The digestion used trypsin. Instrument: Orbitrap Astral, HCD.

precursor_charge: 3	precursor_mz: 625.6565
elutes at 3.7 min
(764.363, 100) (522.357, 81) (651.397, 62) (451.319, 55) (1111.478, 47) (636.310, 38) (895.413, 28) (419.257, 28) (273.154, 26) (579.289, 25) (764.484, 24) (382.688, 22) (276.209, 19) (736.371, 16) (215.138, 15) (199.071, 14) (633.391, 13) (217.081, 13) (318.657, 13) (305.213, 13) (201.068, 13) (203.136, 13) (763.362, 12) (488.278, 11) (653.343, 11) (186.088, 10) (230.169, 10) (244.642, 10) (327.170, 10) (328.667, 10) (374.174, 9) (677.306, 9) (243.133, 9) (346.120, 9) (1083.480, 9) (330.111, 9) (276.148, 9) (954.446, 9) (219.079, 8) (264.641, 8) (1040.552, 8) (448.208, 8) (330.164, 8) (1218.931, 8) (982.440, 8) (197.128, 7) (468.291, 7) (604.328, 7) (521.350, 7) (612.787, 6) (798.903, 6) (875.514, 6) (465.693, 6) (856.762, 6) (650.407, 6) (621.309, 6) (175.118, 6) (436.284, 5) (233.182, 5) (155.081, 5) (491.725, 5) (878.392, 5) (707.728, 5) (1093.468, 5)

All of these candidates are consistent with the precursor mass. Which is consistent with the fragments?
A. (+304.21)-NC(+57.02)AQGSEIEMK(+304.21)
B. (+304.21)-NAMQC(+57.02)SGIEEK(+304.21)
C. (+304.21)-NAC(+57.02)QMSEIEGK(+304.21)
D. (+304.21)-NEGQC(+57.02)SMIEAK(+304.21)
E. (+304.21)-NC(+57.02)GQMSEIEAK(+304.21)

E. Match counts for b and y ions: 4 for A, 2 for B, 2 for C, 6 for D and 11 for E.

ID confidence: firm
Explained peaks: 186.088 int. GQ, 199.071 int. SE-H2O, 201.068 int. MS-H2O, 215.138 int. EI-CO, 217.081 int. SE, 219.079 int. MS, 243.133 int. EI, 305.213 intact tag, 330.164 int. SEI, 346.120 int. C(+57.02)GQ, 419.257 b1, 451.319 y1, 522.357 y2, 579.289 b2, 633.391 y3-H2O, 636.310 b3, 651.397 y3, 736.371 a4, 764.363 b4, 764.484 y4, 875.514 y5-H2O, 895.413 b5, 954.446 a6, 982.440 b6, 1093.468 b7-H2O, 1111.478 b7